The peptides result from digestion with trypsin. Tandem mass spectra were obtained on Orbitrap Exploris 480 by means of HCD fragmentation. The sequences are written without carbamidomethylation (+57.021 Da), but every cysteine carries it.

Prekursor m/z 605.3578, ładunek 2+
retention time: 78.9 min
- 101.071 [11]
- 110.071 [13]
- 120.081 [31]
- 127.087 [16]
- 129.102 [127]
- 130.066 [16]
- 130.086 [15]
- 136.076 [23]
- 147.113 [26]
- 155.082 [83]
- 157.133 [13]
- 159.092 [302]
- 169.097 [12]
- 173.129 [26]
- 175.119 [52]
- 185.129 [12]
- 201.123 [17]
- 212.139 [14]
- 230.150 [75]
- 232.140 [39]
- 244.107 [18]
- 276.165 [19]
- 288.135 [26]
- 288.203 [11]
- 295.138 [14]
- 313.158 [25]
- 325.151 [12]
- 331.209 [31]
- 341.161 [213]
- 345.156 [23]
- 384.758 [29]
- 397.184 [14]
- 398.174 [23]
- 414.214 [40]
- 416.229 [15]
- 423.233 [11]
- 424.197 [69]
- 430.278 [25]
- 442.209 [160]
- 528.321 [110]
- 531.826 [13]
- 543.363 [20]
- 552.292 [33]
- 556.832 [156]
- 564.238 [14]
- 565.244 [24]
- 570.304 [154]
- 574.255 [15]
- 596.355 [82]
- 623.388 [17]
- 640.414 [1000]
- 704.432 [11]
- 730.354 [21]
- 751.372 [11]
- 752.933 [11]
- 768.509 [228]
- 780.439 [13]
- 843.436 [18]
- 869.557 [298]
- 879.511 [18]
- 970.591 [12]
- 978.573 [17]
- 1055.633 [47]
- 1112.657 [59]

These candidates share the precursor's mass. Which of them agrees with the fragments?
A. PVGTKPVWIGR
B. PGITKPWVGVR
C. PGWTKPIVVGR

Pick C, PGWTKPIVVGR. Tally of matched b and y ions: 5 for A, 10 for B and 20 for C.

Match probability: 99%
Marked peaks: 640.414 [y6], 159.092 [immonium W], 869.557 [y8], 768.509 [y7], 341.161 [b3], 442.209 [b4], 556.832 [y10++], 570.304 [b5], 528.321 [y9++], 155.082 [b2], 596.355 [parent-H2O++], 230.150 [int. TK], 424.197 [b4-H2O], 1112.657 [y10], 175.119 [y1], 1055.633 [y9], 414.214 [a4], 232.140 [y2], 552.292 [b5-H2O], 331.209 [y3], 384.758 [y7++], 288.135 [int. WT], 430.278 [y4], 345.156 [int. GWT], 543.363 [y5], 244.107 [int. GW], 879.511 [b8], 978.573 [b9], 623.388 [y6-NH3], 127.087 [a2], 416.229 [int. WTK], 212.139 [int. TK-H2O], 780.439 [b7]